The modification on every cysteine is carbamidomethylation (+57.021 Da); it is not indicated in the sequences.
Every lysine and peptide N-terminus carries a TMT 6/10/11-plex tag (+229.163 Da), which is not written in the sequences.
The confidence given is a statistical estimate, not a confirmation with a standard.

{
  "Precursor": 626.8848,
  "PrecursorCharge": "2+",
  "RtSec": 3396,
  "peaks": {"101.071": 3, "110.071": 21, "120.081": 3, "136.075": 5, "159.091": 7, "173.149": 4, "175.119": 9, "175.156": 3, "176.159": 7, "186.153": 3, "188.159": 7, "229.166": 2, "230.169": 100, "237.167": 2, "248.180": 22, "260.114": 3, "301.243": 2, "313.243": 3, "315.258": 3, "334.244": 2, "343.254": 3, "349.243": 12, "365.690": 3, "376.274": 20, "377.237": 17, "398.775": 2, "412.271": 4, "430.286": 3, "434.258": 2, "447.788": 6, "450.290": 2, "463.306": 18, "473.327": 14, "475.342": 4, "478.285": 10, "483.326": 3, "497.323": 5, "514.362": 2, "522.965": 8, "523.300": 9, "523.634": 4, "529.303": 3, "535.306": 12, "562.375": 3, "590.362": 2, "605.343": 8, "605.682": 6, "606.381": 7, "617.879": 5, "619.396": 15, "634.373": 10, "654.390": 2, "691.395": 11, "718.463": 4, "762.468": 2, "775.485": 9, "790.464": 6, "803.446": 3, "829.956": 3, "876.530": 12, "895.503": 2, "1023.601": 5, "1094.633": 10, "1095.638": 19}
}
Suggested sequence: FTGVGVSK [99%]
Modified residues: only the fixed ones
Precursor error: -3.4 ppm
Cleavages seen: 7 of 7
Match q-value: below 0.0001
Protein match: Serine/threonine-protein kinase tousled-like 2 (Tlk2, O55047)
Precursor neutral mass: 1251.755 Da
Order not fixed by the main ion series: none
Annotation:
120.081	imm(F)
230.169	intact tag
349.243	a1
376.274	y1
377.237	b1
450.290	a2
463.306	y2
478.285	b2
535.306	b3
562.375	y3
606.381	a4
617.879	precursor-H2O^2+
619.396	y4
634.373	b4
691.395	b5
718.463	y5
762.468	a6
775.485	y6
790.464	b6
876.530	y7

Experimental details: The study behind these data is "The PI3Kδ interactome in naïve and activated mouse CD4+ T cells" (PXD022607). The specimen is from Mus musculus. The sample: material: CD4+ T cell blasts; extract: streptavidin affinity purification; mixed: p110δ-AviTag vs control pull-down, unstimulated vs TCR-stimulated. Enzyme: trypsin. The instrument in this experiment was Q Exactive Plus; ions were fragmented by HCD.